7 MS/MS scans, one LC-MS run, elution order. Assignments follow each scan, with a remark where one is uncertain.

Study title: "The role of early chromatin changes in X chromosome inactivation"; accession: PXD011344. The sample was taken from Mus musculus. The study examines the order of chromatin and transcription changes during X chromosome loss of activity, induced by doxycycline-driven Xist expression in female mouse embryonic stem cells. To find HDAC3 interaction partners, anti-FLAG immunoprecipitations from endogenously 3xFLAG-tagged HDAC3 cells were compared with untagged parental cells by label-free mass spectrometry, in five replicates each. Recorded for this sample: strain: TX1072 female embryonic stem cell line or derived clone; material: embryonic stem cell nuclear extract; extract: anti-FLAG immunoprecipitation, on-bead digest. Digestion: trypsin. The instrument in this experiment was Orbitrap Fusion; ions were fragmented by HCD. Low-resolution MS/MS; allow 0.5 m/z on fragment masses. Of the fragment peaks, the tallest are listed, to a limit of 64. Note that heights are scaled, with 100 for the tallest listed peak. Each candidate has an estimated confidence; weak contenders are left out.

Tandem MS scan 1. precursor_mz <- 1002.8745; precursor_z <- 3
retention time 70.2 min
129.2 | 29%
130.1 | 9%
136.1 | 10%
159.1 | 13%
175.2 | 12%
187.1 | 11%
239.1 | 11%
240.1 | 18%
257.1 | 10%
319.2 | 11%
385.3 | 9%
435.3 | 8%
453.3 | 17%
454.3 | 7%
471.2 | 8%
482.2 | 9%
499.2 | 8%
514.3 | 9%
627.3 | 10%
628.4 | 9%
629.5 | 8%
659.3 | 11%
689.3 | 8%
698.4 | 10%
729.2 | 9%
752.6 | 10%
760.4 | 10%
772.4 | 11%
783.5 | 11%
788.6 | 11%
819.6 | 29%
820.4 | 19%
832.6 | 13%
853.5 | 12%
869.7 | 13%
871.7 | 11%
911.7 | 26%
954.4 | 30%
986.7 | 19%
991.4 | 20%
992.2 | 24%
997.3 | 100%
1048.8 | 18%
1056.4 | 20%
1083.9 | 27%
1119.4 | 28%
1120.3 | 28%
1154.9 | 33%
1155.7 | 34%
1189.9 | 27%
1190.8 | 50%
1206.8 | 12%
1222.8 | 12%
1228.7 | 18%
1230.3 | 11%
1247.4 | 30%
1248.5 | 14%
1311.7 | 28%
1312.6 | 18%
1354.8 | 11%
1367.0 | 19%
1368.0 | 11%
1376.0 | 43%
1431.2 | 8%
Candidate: KQQELAAAALYQQLQHQHFLQLVGSR as its M+1 isotope
Match confidence: 35%
Next best: KQQELAAAALYQQLQHQ[Deamidated]HFLQLVGSR (15%); KQQELAAAALYQ[Deamidated]QLQHQHFLQLVGSR (15%); KQQELAAAALYQQ[Deamidated]LQHQHFLQLVGSR (15%)
Peak annotations for the first candidate:
129.2 | 29% "b(2)++"
130.1 | 9% "unassigned"
136.1 | 10% "Imm-Y"
159.1 | 13% "unassigned"
175.2 | 12% "y(1)"
187.1 | 11% "unassigned"
239.1 | 11% "b(2)-H2O"
240.1 | 18% "b(2)-NH3"
257.1 | 10% "b(2)"
319.2 | 11% "y(3)"
385.3 | 9% "b(3) or b(7)++"
435.3 | 8% "unassigned"
453.3 | 17% "unassigned"
454.3 | 7% "unassigned"
471.2 | 8% "unassigned"
482.2 | 9% "unassigned"
499.2 | 8% "unassigned"
514.3 | 9% "b(4)"
627.3 | 10% "b(5)"
628.4 | 9% "unassigned"
629.5 | 8% "unassigned"
659.3 | 11% "y(6)"
689.3 | 8% "unassigned"
698.4 | 10% "b(6)"
729.2 | 9% "unassigned"
752.6 | 10% "unassigned"
760.4 | 10% "unassigned"
772.4 | 11% "y(7)"
783.5 | 11% "unassigned"
788.6 | 11% "unassigned"
819.6 | 29% "unassigned"
820.4 | 19% "unassigned"
832.6 | 13% "unassigned"
853.5 | 12% "unassigned"
869.7 | 13% "unassigned"
871.7 | 11% "unassigned"
911.7 | 26% "b(16)++ or b(9)"
954.4 | 30% "unassigned"
986.7 | 19% "unassigned"
991.4 | 20% "y(16)++"
992.2 | 24% "unassigned"
997.3 | 100% "unassigned"
1048.8 | 18% "unassigned"
1056.4 | 20% "y(9)"
1083.9 | 27% "y(18)++"
1119.4 | 28% "y(19)++"
1120.3 | 28% "unassigned"
1154.9 | 33% "y(20)++"
1155.7 | 34% "unassigned"
1189.9 | 27% "unassigned"
1190.8 | 50% "unassigned"
1206.8 | 12% "unassigned"
1222.8 | 12% "unassigned"
1228.7 | 18% "unassigned"
1230.3 | 11% "unassigned"
1247.4 | 30% "unassigned"
1248.5 | 14% "unassigned"
1311.7 | 28% "unassigned"
1312.6 | 18% "unassigned"
1354.8 | 11% "unassigned"
1367.0 | 19% "unassigned"
1368.0 | 11% "unassigned"
1376.0 | 43% "unassigned"
1431.2 | 8% "unassigned"

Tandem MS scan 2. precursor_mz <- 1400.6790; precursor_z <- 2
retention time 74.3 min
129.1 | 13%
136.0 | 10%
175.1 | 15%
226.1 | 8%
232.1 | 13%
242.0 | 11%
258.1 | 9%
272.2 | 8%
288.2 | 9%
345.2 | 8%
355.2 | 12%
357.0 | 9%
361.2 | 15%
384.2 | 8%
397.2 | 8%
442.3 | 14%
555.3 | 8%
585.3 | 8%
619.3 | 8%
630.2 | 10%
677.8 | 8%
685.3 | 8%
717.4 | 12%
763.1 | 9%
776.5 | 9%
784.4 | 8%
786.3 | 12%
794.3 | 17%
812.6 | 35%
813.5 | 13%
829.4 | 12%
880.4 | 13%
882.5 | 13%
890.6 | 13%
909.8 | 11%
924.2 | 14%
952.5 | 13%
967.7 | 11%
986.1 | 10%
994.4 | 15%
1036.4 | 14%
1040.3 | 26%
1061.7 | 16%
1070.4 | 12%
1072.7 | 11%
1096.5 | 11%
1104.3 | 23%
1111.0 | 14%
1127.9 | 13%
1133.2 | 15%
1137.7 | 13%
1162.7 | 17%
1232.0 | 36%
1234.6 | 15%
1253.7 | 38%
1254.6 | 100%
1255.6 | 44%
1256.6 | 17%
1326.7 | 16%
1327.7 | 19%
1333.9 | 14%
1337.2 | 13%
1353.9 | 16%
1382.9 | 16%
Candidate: TSSISGPLSPAYTGQVPYNYN[Deamidated]QLEGR
Match confidence: 50%
Next best: TSSISGPLSPAYTGQVPYNYNQ[Deamidated]LEGR (40%)
Protein's organism: Mus musculus
Peak annotations for the first candidate:
129.1 | 13% "unassigned"
136.0 | 10% "Imm-Y"
175.1 | 15% "y(1)"
226.1 | 8% "unassigned"
232.1 | 13% "y(2)"
242.0 | 11% "unassigned"
258.1 | 9% "b(3)-H2O"
272.2 | 8% "unassigned"
288.2 | 9% "unassigned"
345.2 | 8% "unassigned"
355.2 | 12% "unassigned"
357.0 | 9% "unassigned"
361.2 | 15% "y(3)"
384.2 | 8% "unassigned"
397.2 | 8% "unassigned"
442.3 | 14% "unassigned"
555.3 | 8% "unassigned"
585.3 | 8% "y(5)-NH3"
619.3 | 8% "unassigned"
630.2 | 10% "b(7)"
677.8 | 8% "unassigned"
685.3 | 8% "unassigned"
717.4 | 12% "y(6)"
763.1 | 9% "unassigned"
776.5 | 9% "unassigned"
784.4 | 8% "unassigned"
786.3 | 12% "unassigned"
794.3 | 17% "unassigned"
812.6 | 35% "unassigned"
813.5 | 13% "unassigned"
829.4 | 12% "unassigned"
880.4 | 13% "y(7)"
882.5 | 13% "unassigned"
890.6 | 13% "unassigned"
909.8 | 11% "unassigned"
924.2 | 14% "unassigned"
952.5 | 13% "unassigned"
967.7 | 11% "unassigned"
986.1 | 10% "y(17)++"
994.4 | 15% "y(8)"
1036.4 | 14% "unassigned"
1040.3 | 26% "unassigned"
1061.7 | 16% "unassigned"
1070.4 | 12% "unassigned"
1072.7 | 11% "unassigned"
1096.5 | 11% "unassigned"
1104.3 | 23% "unassigned"
1111.0 | 14% "unassigned"
1127.9 | 13% "unassigned"
1133.2 | 15% "unassigned"
1137.7 | 13% "unassigned"
1162.7 | 17% "unassigned"
1232.0 | 36% "unassigned"
1234.6 | 15% "unassigned"
1253.7 | 38% "unassigned"
1254.6 | 100% "y(10)"
1255.6 | 44% "y(10) isotope"
1256.6 | 17% "unassigned"
1326.7 | 16% "unassigned"
1327.7 | 19% "unassigned"
1333.9 | 14% "unassigned"
1337.2 | 13% "unassigned"
1353.9 | 16% "unassigned"
1382.9 | 16% "unassigned"

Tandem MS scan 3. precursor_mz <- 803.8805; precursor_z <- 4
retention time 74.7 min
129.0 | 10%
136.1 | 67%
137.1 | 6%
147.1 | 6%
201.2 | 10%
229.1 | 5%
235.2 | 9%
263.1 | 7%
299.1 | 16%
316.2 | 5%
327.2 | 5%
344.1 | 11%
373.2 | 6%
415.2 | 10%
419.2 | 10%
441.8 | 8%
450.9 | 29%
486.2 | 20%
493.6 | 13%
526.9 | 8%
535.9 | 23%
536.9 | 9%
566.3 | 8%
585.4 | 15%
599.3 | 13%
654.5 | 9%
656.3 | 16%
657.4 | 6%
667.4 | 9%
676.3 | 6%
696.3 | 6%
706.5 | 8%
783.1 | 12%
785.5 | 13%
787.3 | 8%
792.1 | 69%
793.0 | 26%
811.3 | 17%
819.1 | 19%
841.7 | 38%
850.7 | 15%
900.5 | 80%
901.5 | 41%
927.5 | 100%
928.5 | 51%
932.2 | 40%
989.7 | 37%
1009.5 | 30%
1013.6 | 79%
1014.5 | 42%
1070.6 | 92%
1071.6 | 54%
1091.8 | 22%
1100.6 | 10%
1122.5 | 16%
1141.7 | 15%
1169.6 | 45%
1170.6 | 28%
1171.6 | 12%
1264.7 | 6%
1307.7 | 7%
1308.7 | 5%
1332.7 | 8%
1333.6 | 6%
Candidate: ISRVEAEDLGVYYC[Dioxidation]FQGSHVPYTFGGGTK
Match confidence: 85%
Next best: none
Modifications: dioxidation on C14; Molecular formula: C144H210N36O46S; Backbone bonds with an ion: 16 of 28
Peak annotations:
129.0 | 10% "unassigned"
136.1 | 67% "Imm-Y"
137.1 | 6% "unassigned"
147.1 | 6% "y(1)"
201.2 | 10% "b(2)"
229.1 | 5% "unassigned"
235.2 | 9% "unassigned"
263.1 | 7% "unassigned"
299.1 | 16% "unassigned"
316.2 | 5% "unassigned"
327.2 | 5% "unassigned"
344.1 | 11% "y(4)-H2O"
373.2 | 6% "unassigned"
415.2 | 10% "unassigned"
419.2 | 10% "y(5)"
441.8 | 8% "unassigned"
450.9 | 29% "b(8)++"
486.2 | 20% "unassigned"
493.6 | 13% "unassigned"
526.9 | 8% "unassigned"
535.9 | 23% "b(10)++"
536.9 | 9% "unassigned"
566.3 | 8% "y(6)"
585.4 | 15% "b(5)"
599.3 | 13% "unassigned"
654.5 | 9% "y(13)++"
656.3 | 16% "b(6)"
657.4 | 6% "b(6) isotope"
667.4 | 9% "y(7)"
676.3 | 6% "unassigned"
696.3 | 6% "unassigned"
706.5 | 8% "unassigned"
783.1 | 12% "y(15)-H2O++"
785.5 | 13% "b(7)"
787.3 | 8% "unassigned"
792.1 | 69% "y(15)++"
793.0 | 26% "unassigned"
811.3 | 17% "unassigned"
819.1 | 19% "unassigned"
841.7 | 38% "unassigned"
850.7 | 15% "unassigned"
900.5 | 80% "b(8)"
901.5 | 41% "b(8) isotope"
927.5 | 100% "y(9)"
928.5 | 51% "y(9) isotope"
932.2 | 40% "b(24)+++ or y(17)-H2O++"
989.7 | 37% "unassigned"
1009.5 | 30% "y(10)-NH3"
1013.6 | 79% "b(9)"
1014.5 | 42% "b(9) isotope"
1070.6 | 92% "b(10)"
1071.6 | 54% "b(10) isotope"
1091.8 | 22% "y(20)-H2O++"
1100.6 | 10% "y(20)++"
1122.5 | 16% "unassigned"
1141.7 | 15% "a(11)"
1169.6 | 45% "b(11)"
1170.6 | 28% "b(11) isotope"
1171.6 | 12% "unassigned"
1264.7 | 6% "b(22)-H2O++"
1307.7 | 7% "y(13)"
1308.7 | 5% "y(13) isotope"
1332.7 | 8% "b(12)"
1333.6 | 6% "b(12) isotope"

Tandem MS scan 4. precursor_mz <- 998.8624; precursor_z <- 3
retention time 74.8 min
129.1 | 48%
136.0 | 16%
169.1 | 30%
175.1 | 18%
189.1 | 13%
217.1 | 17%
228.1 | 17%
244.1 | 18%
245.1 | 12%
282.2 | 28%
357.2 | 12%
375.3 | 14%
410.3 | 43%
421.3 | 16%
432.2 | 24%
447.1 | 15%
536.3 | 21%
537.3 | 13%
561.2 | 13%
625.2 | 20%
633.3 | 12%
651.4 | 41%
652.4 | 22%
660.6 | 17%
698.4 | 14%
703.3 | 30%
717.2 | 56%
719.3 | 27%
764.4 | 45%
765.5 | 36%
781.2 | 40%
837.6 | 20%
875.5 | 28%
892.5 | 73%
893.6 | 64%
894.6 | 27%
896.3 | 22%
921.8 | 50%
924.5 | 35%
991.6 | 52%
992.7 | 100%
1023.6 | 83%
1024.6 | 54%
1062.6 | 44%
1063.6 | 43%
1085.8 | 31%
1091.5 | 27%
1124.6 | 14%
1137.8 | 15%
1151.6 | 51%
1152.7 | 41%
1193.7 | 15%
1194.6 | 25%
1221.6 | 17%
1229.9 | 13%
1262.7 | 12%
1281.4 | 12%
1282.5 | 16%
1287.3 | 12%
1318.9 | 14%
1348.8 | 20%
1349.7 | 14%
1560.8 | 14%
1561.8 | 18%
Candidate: MPSRPELLVKPALPDGSLLMQSAEGPMK as its M+2 isotope
Match confidence: 99%
Next best: none
Modifications: none; Molecular formula: C131H222N34O39S3; Backbone bonds with an ion: 13 of 27
Peak annotations:
129.1 | 48% "y(1)-H2O"
136.0 | 16% "unassigned"
169.1 | 30% "unassigned"
175.1 | 18% "unassigned"
189.1 | 13% "unassigned"
217.1 | 17% "unassigned"
228.1 | 17% "unassigned"
244.1 | 18% "unassigned"
245.1 | 12% "unassigned"
282.2 | 28% "unassigned"
357.2 | 12% "y(3)-H2O"
375.3 | 14% "y(3)"
410.3 | 43% "unassigned"
421.3 | 16% "unassigned"
432.2 | 24% "y(4)"
447.1 | 15% "unassigned"
536.3 | 21% "unassigned"
537.3 | 13% "unassigned"
561.2 | 13% "y(5)"
625.2 | 20% "b(11)++"
633.3 | 12% "unassigned"
651.4 | 41% "unassigned"
652.4 | 22% "unassigned"
660.6 | 17% "b(12)++"
698.4 | 14% "b(6)"
703.3 | 30% "unassigned"
717.2 | 56% "b(13)++"
719.3 | 27% "y(7)"
764.4 | 45% "unassigned"
765.5 | 36% "unassigned"
781.2 | 40% "y(15)++"
837.6 | 20% "y(16)++"
875.5 | 28% "unassigned"
892.5 | 73% "unassigned"
893.6 | 64% "unassigned"
894.6 | 27% "unassigned"
896.3 | 22% "unassigned"
921.8 | 50% "y(18)++"
924.5 | 35% "b(8)"
991.6 | 52% "unassigned"
992.7 | 100% "unassigned"
1023.6 | 83% "b(9)"
1024.6 | 54% "b(9) isotope"
1062.6 | 44% "unassigned"
1063.6 | 43% "unassigned"
1085.8 | 31% "unassigned"
1091.5 | 27% "y(10)"
1124.6 | 14% "unassigned"
1137.8 | 15% "b(21)++"
1151.6 | 51% "b(10)"
1152.7 | 41% "b(10) isotope"
1193.7 | 15% "unassigned"
1194.6 | 25% "unassigned"
1221.6 | 17% "unassigned"
1229.9 | 13% "unassigned"
1262.7 | 12% "unassigned"
1281.4 | 12% "b(24)++"
1282.5 | 16% "unassigned"
1287.3 | 12% "unassigned"
1318.9 | 14% "unassigned"
1348.8 | 20% "y(13)"
1349.7 | 14% "y(13) isotope"
1560.8 | 14% "y(15)"
1561.8 | 18% "unassigned"

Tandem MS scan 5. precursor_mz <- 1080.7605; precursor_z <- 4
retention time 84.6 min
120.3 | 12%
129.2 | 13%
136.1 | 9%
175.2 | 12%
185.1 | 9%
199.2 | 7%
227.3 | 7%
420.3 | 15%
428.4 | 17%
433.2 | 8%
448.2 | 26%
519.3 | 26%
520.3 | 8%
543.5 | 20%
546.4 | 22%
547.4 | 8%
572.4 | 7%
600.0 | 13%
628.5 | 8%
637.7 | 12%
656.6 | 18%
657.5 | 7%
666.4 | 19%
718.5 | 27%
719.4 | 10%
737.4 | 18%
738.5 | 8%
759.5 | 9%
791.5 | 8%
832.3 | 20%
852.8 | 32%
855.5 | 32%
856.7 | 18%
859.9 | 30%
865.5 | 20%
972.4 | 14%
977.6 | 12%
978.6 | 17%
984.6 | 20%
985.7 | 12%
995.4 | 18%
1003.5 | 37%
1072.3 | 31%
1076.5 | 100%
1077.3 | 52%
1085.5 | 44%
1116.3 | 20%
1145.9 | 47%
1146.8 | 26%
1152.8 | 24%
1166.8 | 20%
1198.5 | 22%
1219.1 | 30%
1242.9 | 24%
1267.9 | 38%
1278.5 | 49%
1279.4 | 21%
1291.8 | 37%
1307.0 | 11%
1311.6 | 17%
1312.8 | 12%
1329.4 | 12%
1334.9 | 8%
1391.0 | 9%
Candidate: no peptide assigned

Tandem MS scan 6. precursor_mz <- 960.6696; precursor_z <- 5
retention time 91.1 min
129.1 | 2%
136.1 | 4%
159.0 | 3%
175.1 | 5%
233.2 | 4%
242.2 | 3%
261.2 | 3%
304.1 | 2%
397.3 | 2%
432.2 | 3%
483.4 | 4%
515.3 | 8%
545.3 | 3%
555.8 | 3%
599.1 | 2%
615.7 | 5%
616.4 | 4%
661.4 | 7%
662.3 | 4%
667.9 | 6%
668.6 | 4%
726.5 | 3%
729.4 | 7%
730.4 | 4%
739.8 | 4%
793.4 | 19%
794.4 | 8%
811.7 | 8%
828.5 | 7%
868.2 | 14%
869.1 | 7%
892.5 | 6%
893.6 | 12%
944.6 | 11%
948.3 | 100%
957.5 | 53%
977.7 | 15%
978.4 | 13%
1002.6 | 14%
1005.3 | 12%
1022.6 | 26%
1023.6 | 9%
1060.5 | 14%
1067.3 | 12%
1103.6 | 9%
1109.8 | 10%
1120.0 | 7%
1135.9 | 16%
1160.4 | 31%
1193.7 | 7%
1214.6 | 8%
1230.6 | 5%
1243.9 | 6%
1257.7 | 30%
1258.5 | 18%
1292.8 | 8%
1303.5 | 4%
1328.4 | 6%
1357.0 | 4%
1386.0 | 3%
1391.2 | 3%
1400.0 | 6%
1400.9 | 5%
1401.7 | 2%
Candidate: LFQLNREVDDLEQWIAEREVVAGSHELGQDYEHVTM[Oxidation]LQER as its M+1 isotope
Match confidence: 65%
Next best: LFQLNREVDDLEQ[Deamidated]WIAEREVVAGSHELGQDYEHVTM[Oxidation]LQER (10%); LFQLNREVDDLEQWIAER[Deamidated]EVVAGSHELGQDYEHVTM[Oxidation]LQER (5%)
Peak annotations for the first candidate:
129.1 | 2% "unassigned"
136.1 | 4% "Imm-Y"
159.0 | 3% "Imm-W"
175.1 | 5% "y(1)"
233.2 | 4% "a(2)"
242.2 | 3% "unassigned"
261.2 | 3% "b(2)"
304.1 | 2% "y(2)"
397.3 | 2% "y(6)++"
432.2 | 3% "y(3)"
483.4 | 4% "unassigned"
515.3 | 8% "y(8)++"
545.3 | 3% "y(4)"
555.8 | 3% "unassigned"
599.1 | 2% "unassigned"
615.7 | 5% "unassigned"
616.4 | 4% "unassigned"
661.4 | 7% "y(10)++"
662.3 | 4% "unassigned"
667.9 | 6% "unassigned"
668.6 | 4% "unassigned"
726.5 | 3% "unassigned"
729.4 | 7% "unassigned"
730.4 | 4% "unassigned"
739.8 | 4% "unassigned"
793.4 | 19% "y(6)"
794.4 | 8% "y(6) isotope"
811.7 | 8% "unassigned"
828.5 | 7% "unassigned"
868.2 | 14% "y(14)++"
869.1 | 7% "unassigned"
892.5 | 6% "y(7)"
893.6 | 12% "unassigned"
944.6 | 11% "unassigned"
948.3 | 100% "unassigned"
957.5 | 53% "unassigned"
977.7 | 15% "unassigned"
978.4 | 13% "unassigned"
1002.6 | 14% "unassigned"
1005.3 | 12% "unassigned"
1022.6 | 26% "b(26)+++"
1023.6 | 9% "unassigned"
1060.5 | 14% "unassigned"
1067.3 | 12% "y(27)+++"
1103.6 | 9% "y(28)-H2O+++"
1109.8 | 10% "y(28)+++"
1120.0 | 7% "unassigned"
1135.9 | 16% "unassigned"
1160.4 | 31% "b(30)+++"
1193.7 | 7% "unassigned"
1214.6 | 8% "b(31)+++"
1230.6 | 5% "b(10)"
1243.9 | 6% "unassigned"
1257.7 | 30% "b(32)+++"
1258.5 | 18% "unassigned"
1292.8 | 8% "unassigned"
1303.5 | 4% "unassigned"
1328.4 | 6% "unassigned"
1357.0 | 4% "unassigned"
1386.0 | 3% "unassigned"
1391.2 | 3% "unassigned"
1400.0 | 6% "b(24)++"
1400.9 | 5% "unassigned"
1401.7 | 2% "unassigned"

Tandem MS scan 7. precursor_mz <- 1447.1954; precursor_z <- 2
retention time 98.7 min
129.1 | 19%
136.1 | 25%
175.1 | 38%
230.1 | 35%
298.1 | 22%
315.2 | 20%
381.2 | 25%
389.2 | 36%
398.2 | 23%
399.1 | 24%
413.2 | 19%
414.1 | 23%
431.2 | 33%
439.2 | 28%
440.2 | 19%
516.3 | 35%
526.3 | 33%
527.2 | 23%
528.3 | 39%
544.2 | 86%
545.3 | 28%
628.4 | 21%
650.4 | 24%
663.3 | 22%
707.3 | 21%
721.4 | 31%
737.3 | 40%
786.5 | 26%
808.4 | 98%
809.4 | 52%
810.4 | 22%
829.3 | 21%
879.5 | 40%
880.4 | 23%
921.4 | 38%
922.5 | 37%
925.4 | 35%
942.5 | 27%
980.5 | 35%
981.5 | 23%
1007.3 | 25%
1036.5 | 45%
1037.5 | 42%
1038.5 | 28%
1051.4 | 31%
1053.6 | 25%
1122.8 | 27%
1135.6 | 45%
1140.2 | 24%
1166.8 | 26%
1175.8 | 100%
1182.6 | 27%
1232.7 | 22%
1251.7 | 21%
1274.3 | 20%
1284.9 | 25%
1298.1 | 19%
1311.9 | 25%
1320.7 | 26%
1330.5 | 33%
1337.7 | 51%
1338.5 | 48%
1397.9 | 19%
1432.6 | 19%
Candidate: TQSNLPTSLEGLSNLSDVDLSCNDLTR as its M+1 isotope
Match confidence: 55%
Next best: TQSNLPTSLEGLSN[Deamidated]LSDVDLSCNDLTR (25%)
Peak annotations for the first candidate:
129.1 | 19% "unassigned"
136.1 | 25% "unassigned"
175.1 | 38% "y(1)"
230.1 | 35% "b(2)"
298.1 | 22% "unassigned"
315.2 | 20% "unassigned"
381.2 | 25% "unassigned"
389.2 | 36% "y(3)"
398.2 | 23% "unassigned"
399.1 | 24% "unassigned"
413.2 | 19% "b(4)-H2O"
414.1 | 23% "b(4)-NH3"
431.2 | 33% "b(4)"
439.2 | 28% "unassigned"
440.2 | 19% "unassigned"
516.3 | 35% "a(5)"
526.3 | 33% "b(5)-H2O"
527.2 | 23% "unassigned"
528.3 | 39% "unassigned"
544.2 | 86% "b(5)"
545.3 | 28% "b(5) isotope"
628.4 | 21% "unassigned"
650.4 | 24% "unassigned"
663.3 | 22% "unassigned"
707.3 | 21% "unassigned"
721.4 | 31% "y(6)"
737.3 | 40% "unassigned"
786.5 | 26% "unassigned"
808.4 | 98% "y(7)"
809.4 | 52% "y(7) isotope"
810.4 | 22% "unassigned"
829.3 | 21% "b(8)"
879.5 | 40% "unassigned"
880.4 | 23% "unassigned"
921.4 | 38% "y(8)"
922.5 | 37% "unassigned"
925.4 | 35% "b(9)-NH3"
942.5 | 27% "b(9)"
980.5 | 35% "unassigned"
981.5 | 23% "unassigned"
1007.3 | 25% "unassigned"
1036.5 | 45% "y(9)"
1037.5 | 42% "unassigned"
1038.5 | 28% "unassigned"
1051.4 | 31% "unassigned"
1053.6 | 25% "b(10)-H2O"
1122.8 | 27% "unassigned"
1135.6 | 45% "y(10)"
1140.2 | 24% "unassigned"
1166.8 | 26% "unassigned"
1175.8 | 100% "unassigned"
1182.6 | 27% "unassigned"
1232.7 | 22% "unassigned"
1251.7 | 21% "unassigned"
1274.3 | 20% "unassigned"
1284.9 | 25% "unassigned"
1298.1 | 19% "unassigned"
1311.9 | 25% "unassigned"
1320.7 | 26% "unassigned"
1330.5 | 33% "unassigned"
1337.7 | 51% "y(12)"
1338.5 | 48% "y(12) isotope"
1397.9 | 19% "unassigned"
1432.6 | 19% "unassigned"